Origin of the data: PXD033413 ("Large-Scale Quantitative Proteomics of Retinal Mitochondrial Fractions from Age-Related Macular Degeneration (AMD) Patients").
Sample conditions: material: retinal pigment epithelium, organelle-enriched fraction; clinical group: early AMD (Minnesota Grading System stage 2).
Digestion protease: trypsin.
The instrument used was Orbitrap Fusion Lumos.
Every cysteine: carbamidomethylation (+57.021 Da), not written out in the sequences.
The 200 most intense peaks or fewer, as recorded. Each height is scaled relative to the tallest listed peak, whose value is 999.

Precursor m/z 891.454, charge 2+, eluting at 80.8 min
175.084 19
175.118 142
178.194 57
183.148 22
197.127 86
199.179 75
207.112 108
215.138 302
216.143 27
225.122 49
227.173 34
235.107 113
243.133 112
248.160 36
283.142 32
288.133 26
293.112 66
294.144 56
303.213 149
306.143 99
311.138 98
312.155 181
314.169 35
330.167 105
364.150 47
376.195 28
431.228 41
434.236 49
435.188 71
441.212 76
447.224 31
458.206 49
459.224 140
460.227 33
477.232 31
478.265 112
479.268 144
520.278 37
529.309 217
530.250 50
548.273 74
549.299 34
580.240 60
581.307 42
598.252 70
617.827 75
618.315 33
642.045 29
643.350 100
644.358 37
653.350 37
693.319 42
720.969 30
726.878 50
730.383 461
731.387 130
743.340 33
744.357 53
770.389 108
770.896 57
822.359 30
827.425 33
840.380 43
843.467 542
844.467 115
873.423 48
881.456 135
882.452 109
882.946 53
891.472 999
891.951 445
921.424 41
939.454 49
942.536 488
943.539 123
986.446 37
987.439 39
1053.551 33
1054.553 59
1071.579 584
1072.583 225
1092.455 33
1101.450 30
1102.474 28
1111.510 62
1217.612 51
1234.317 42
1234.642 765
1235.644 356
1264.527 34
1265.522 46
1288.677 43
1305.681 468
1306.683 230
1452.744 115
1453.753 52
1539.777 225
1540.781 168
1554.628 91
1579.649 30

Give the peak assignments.
y(1) +R (175.118) | y(2) +K (303.213) | y(4) +PE (529.309) | y(5) +N (643.350) | y(6) +S (730.383) | y(7) +L (843.467) | y(8) +V (942.536) | y(9) +E (1071.579) | y(10) +Y (1234.642) | y(10)²⁺ (617.827) | y(11) +A (1305.681) | y(11)²⁺ (653.350) | y(12) +F (1452.744) | y(12)²⁺ (726.878) | y(13) +S (1539.777) | y(13)²⁺ (770.389) | b(2) +EI (243.133) | b(3) +S (330.167) | b(4) +F (477.232) | b(5) +A (548.273) | b(7) +YE (840.380) | b(8) +V (939.454) | y(9)-H2O (1053.551) | y(9)-NH3 (1054.553) | y(10)-NH3 (1217.612) | b(2)-H2O (225.122) | b(3)-H2O (312.155) | b(4)-H2O (459.224) | b(5)-H2O (530.250) | b(6)-H2O (693.319) | b(7)-H2O (822.359) | b(8)-H2O (921.424) | a(2) (215.138) | a(5) (520.278) | int(SF-CO) (207.112) | int(SF) (235.107) | int(SFA-H2O) (288.133) | int(YE) (293.112) | int(SFA) (306.143) | int(AYE) (364.150) | a(2) iso1 (216.143) | b(4)-H2O iso1 (460.227) | y(5) iso1 (644.358) | y(6) iso1 (731.387) | y(13)²⁺ iso1 (770.896) | y(7) iso1 (844.467) | y(8) iso1 (943.539) | y(9) iso1 (1072.583) | y(10) iso1 (1235.644) | y(11) iso1 (1306.683) | y(12) iso1 (1453.753) | y(13) iso1 (1540.781)

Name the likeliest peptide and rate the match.
EISFAYEVLSNPEKR, probability 99%

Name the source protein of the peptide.
DnaJ homolog subfamily A member 2 (DNAJA2, O60884), residues 49 to 63.

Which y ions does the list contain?
y1, y2, y4, y5, y6, y7, y8, y9, y10, y11, y12 and y13.